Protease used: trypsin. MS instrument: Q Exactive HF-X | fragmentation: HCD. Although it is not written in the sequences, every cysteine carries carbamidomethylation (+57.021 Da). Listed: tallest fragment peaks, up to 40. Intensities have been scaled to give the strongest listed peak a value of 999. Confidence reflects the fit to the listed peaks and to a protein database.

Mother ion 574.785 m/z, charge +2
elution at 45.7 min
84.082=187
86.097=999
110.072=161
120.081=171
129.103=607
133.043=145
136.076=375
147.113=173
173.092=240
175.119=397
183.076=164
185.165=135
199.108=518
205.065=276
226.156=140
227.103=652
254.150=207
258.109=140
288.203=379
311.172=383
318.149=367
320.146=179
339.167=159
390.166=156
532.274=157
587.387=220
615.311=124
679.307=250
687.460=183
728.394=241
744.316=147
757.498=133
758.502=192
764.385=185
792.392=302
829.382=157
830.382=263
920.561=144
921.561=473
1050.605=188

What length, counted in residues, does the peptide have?
Its length is 10 residues.

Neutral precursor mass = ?
Taking the proton mass 1.00728 off the m/z and then multiplying by 2 gives 1147.555 Da.

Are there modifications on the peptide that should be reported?
Yes. To be listed: oxidation on M6.

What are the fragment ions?
  175.119 y1
  288.203 y2
  532.274 y4
  679.307 y5
  792.392 y6
  258.109 b3
  615.311 y5-CH4SO
  728.394 y6-CH4SO
  183.076 b2-H2O
  339.167 b4-H2O
  173.092 a2
  86.097 imm L/I

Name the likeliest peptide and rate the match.
EAGVLM[Oxidation]EDLR 99%